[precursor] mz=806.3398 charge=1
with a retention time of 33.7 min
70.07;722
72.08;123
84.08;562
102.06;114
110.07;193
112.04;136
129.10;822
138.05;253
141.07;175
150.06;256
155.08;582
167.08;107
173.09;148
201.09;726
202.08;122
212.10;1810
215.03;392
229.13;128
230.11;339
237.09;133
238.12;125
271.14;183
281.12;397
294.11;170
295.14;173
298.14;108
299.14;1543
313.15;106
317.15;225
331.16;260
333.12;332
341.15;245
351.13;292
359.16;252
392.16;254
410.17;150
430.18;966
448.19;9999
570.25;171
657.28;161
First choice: GTAEPGGSM (99%)
Chemical formula: C31H51N9O14S
Theoretical neutral mass: 805.3276 Da
Cleavages seen: 6 of 8
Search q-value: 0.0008
Order not fixed by the main ion series: G1-A3
Annotated peaks:
- 150.06: y1
- 237.09: y2
- 294.11: y3
- 351.13: y4
- 448.19: y5
- 230.11: b3
- 359.16: b4
- 570.25: b7
- 657.28: b8
- 333.12: y4-H2O
- 430.18: y5-H2O
- 341.15: b4-H2O
- 331.16: a4
- 155.08: internal PG
- 173.09: internal TA
- 201.09: internal AE
- 202.08: internal GGS
- 212.10: internal PGG
- 298.14: internal AEP
- 299.14: internal PGGS
- 70.07: P immonium
- 102.06: E immonium

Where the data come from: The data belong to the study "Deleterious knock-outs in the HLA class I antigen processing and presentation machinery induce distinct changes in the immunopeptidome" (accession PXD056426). The sample was obtained from Homo sapiens. The study examines how knocking out single genes of the HLA class I antigen processing and presentation machinery (B2M, TAP1, TAP2, TAPBP, IRF2, PDIA3, ERAP1, GANAB, SPPL3, CANX, CALR) in isogenic HAP1 cells changes the presented immunopeptidome compared with wild type cells. Three biological replicates per clone were immunoprecipitated for HLA-I peptides and measured by DDA and DIA, alongside shotgun proteomics. Experimental condition: strain: HAP1; material: cultured cells; extract: HLA class I immunopeptides (W6/32 immunoprecipitation). The analysis was done without digesting the sample with a protease. Tandem mass spectra were obtained on Q Exactive HF by means of HCD fragmentation.